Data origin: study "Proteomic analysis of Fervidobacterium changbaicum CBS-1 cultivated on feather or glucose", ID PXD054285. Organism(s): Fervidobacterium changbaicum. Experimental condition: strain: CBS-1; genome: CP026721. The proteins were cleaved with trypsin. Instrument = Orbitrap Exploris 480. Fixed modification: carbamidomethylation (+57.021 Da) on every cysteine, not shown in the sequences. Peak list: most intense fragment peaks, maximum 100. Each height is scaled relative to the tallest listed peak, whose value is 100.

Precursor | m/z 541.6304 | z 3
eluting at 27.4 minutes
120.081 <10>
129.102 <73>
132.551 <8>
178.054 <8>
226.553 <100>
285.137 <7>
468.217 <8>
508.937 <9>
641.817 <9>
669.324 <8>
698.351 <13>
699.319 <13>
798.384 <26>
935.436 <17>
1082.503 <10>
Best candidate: VKITVFHVNDTHGR
Probability correct: 0.90
Modified residues: none | Formula: C72H115N23O20 | Mass error: +0.3 ppm | Peptide ends: one end was not made by the enzyme | Order not fixed by the main ion series: V1-K2, T4-V5, N9-R14
Fragment assignments: 120.081 (imm(F)), 468.217 (y8^2), 641.817 (y11^2), 698.351 (y12^2), 699.319 (y6), 798.384 (y7), 935.436 (y8), 1082.503 (y9)